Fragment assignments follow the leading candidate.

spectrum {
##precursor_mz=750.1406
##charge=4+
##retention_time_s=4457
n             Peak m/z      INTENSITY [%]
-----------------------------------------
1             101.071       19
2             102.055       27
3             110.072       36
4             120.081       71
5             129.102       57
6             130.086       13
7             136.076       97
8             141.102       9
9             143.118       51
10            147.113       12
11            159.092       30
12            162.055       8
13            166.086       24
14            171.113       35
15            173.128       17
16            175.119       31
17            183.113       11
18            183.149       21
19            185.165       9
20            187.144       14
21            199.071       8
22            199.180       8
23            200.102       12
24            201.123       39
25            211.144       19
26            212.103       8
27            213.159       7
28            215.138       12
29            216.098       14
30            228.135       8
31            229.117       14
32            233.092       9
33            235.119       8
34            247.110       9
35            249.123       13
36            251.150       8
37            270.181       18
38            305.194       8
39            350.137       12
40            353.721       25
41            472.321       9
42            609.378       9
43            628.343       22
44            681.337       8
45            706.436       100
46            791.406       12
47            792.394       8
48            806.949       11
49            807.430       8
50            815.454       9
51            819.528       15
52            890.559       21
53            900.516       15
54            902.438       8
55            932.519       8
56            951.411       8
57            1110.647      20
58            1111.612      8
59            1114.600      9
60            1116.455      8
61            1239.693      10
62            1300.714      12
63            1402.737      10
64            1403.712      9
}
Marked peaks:
175.119,y1 +R
472.321,y4 +AIL
609.378,y5 +H
305.194,y5^2+
706.436,y6 +P
353.721,y6^2+
819.528,y7 +L
890.559,y8 +A
1110.647,y10 +GY
1239.693,y11 +E
1402.737,y12 +Y
806.949,y14^2+ +PI
171.113,b2 +GI
270.181,b3 +V
143.118,a2
173.128,internal VT-CO
183.113,internal VT-H2O
183.149,internal PI-CO
185.165,internal IV-CO
201.123,internal VT
211.144,internal PI
213.159,internal IV
235.119,internal PH
247.110,internal VM[Oxidation]
350.137,internal YEG
102.055,Imm-E
110.072,Imm-H
136.076,Imm-Y
Ranking: {"GIVM[Oxidation]DSGDGVTHTVPIYEGYALPHAILR": 0.85, "GIVMDSGDGVTH[Oxidation]TVPIYEGYALPHAILR": 0.05}
Calculated mass: 2996.5066 Da | Mass error: +8.9 ppm | Matched intensity: 57% | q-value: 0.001 | Measured neutral mass: 2996.533 Da | Termini: one end was not made by the enzyme

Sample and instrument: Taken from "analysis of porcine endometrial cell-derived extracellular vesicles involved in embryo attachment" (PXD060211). The sample derives from Sus scrofa domesticus. Digestion enzyme: trypsin. Acquisition was done on Q Exactive.